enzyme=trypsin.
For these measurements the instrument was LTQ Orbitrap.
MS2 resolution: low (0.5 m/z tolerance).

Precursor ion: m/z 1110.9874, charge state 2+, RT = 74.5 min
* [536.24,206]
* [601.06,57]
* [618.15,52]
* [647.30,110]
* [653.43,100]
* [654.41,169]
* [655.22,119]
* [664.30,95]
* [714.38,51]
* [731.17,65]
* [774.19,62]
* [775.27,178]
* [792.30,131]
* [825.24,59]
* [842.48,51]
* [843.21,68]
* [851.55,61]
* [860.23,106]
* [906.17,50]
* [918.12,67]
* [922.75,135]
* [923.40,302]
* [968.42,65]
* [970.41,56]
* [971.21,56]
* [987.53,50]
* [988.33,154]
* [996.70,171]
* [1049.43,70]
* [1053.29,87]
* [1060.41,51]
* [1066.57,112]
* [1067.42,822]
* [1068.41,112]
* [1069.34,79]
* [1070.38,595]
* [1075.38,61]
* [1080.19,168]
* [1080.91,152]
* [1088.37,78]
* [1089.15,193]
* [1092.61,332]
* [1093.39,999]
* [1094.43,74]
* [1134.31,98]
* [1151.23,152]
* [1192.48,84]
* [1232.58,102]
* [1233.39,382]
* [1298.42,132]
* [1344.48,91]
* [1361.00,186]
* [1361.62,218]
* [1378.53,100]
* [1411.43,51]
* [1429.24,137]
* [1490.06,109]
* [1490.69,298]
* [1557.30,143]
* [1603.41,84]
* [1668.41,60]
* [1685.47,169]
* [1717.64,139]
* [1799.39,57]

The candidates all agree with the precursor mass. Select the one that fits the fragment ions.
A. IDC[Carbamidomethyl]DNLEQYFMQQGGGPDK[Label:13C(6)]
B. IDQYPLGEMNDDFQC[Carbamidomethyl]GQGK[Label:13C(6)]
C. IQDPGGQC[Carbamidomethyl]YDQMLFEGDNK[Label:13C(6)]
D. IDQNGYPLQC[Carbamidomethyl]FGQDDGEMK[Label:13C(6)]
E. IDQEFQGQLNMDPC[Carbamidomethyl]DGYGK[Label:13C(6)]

Answer A: IDC[Carbamidomethyl]DNLEQYFMQQGGGPDK[Label:13C(6)]. Matched b and y ions stand at 21 for A, 4 for B, 1 for C, 2 for D and 2 for E.

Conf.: 0.99
What each peak is: [(536.24, "y6"), (664.30, "y7"), (792.30, "y8"), (923.40, "y9"), (1070.38, "y10"), (1233.39, "y11"), (1361.62, "y12"), (1490.69, "y13"), (1603.41, "y14"), (1717.64, "y15"), (996.70, "y17(2+)"), (618.15, "b5"), (731.17, "b6"), (860.23, "b7"), (988.33, "b8"), (1151.23, "b9"), (1298.42, "b10"), (1429.24, "b11"), (1557.30, "b12"), (1685.47, "b13"), (1799.39, "b15"), (647.30, "y7-NH3"), (774.19, "y8-H2O"), (775.27, "y8-NH3"), (906.17, "y9-NH3"), (1053.29, "y10-NH3"), (1344.48, "y12-NH3"), (601.06, "b5-NH3"), (714.38, "b6-NH3"), (843.21, "b7-NH3"), (970.41, "b8-H2O"), (1134.31, "b9-NH3"), (1411.43, "b11-H2O"), (1668.41, "b13-NH3")]